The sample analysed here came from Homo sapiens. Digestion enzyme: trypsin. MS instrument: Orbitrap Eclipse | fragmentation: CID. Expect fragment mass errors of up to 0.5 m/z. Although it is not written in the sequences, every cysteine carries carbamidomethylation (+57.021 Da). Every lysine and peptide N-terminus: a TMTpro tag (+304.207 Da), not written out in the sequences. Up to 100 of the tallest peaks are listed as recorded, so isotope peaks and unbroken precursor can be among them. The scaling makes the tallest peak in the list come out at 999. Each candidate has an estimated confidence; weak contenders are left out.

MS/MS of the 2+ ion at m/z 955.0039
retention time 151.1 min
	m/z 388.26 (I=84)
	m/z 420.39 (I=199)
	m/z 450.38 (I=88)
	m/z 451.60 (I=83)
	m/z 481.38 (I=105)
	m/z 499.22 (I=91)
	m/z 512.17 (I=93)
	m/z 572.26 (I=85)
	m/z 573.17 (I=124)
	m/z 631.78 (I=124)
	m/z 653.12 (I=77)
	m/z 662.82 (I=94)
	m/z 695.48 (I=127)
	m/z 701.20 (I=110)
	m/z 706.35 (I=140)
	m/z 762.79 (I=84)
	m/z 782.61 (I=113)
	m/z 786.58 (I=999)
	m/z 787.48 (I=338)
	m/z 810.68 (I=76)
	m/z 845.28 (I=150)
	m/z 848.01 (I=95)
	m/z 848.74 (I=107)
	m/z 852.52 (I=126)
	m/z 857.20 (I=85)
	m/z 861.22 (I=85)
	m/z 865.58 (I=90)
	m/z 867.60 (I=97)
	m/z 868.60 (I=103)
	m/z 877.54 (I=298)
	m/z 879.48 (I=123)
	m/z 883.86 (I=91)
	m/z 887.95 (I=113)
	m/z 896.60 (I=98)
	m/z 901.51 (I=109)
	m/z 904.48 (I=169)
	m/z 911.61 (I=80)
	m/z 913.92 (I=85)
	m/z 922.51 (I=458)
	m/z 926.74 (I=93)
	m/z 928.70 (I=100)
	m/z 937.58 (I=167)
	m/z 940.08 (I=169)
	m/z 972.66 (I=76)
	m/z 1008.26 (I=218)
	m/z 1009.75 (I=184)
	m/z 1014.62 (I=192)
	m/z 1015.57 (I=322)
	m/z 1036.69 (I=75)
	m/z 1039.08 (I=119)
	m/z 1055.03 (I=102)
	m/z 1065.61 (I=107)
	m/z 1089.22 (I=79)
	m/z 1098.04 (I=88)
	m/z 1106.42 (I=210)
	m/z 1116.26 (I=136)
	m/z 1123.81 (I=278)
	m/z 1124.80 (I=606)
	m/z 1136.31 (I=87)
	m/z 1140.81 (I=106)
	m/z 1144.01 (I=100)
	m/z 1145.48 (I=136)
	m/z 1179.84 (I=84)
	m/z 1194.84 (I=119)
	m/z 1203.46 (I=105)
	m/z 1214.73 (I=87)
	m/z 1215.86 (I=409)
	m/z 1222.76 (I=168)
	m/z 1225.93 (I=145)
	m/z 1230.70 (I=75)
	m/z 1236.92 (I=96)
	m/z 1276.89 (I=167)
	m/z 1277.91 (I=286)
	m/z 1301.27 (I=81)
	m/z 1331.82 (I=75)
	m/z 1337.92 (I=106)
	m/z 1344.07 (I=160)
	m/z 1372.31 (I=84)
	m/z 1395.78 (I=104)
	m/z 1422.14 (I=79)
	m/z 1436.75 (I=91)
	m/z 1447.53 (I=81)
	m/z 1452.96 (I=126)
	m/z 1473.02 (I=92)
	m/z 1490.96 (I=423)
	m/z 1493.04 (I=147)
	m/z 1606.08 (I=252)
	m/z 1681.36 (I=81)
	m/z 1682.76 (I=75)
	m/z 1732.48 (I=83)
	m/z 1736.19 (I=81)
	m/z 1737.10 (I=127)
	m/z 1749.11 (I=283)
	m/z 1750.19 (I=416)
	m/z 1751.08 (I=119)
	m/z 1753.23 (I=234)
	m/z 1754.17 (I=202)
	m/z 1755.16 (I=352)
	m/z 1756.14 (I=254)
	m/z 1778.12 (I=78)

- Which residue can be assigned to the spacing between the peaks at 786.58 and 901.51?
  Delta = 114.93; match: aspartate (D) (residue mass 115.03).

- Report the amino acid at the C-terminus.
  Arginine, R.

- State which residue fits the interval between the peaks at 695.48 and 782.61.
  It works out to 87.13, which fits serine (S) (residue mass 87.03).

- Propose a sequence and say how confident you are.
  DFQSILDTLGGPGER [near certain, 99%]

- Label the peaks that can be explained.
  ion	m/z
b1+	420.39
y6+	572.26
b3+	695.48
b4+	782.61
y8+	786.58
y8+ isotope	787.48
a5+	867.60
b5-H2O+	877.54
y9+	901.51
y10+	1014.62
b7+	1123.81
y12+	1214.73
b9+	1337.92
b13+	1606.08

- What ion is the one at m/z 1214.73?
  The annotation at m/z 1214.73 is y12+, which stands for the last 12 residues (SILDTLGGPGER), charge 1+.

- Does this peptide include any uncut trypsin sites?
  The peptide contains none.